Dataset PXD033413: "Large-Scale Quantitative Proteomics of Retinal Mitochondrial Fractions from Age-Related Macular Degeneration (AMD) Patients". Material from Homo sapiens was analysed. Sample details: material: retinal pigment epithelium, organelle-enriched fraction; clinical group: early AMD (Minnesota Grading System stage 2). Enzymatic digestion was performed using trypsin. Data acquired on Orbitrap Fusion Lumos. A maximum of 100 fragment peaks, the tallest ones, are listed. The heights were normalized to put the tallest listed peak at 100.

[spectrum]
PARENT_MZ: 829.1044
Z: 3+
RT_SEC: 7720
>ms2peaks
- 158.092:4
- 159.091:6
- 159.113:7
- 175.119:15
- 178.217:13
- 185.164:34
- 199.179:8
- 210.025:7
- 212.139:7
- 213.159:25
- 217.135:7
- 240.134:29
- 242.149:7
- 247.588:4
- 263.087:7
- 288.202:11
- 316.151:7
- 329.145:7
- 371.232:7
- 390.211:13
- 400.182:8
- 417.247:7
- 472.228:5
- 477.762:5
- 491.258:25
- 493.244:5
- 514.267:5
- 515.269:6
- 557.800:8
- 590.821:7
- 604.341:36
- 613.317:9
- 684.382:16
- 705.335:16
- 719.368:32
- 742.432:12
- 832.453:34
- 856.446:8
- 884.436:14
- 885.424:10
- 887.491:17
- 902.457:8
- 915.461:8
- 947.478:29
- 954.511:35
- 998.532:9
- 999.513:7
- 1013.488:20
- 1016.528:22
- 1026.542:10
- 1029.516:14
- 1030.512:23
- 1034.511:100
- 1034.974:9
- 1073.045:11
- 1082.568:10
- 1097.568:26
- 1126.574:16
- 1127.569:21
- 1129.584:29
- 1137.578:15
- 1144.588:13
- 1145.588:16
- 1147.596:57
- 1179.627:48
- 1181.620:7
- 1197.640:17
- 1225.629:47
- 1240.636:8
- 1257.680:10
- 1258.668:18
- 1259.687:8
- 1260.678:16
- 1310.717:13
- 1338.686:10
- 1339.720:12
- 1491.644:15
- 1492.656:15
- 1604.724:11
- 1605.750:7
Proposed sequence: VLEWRPGSTAQILSDLDLTSQR
Certainty: very high
Not ruled out: none close
Elemental formula: C108H177N31O36
Calculated mass: 2484.2973 Da
Error: -2.4 ppm
Share of listed intensity explained: 47%
From protein: Plexin-B2 (PLXNB2, O15031)
Location: 1514-1535
Termini: one end was not made by the enzyme
Annotated peaks: 1034.51: y9, 1147.60: y10, 1225.63: b11, 604.34: y5, 185.16: a2, 832.45: y7, 719.37: y6, 947.48: y8, 1129.58: y10-H2O, 1097.57: b10, 213.16: b2, 491.26: y4, 1197.64: a11, 684.38: b5, 1260.68: y11, 175.12: y1, 390.21: y3, 1026.54: b9, 613.32: b11^2+, 242.15: internal QI, 316.15: internal LSD, 159.09: immonium W, 472.23: internal EWR, 158.09: y1-NH3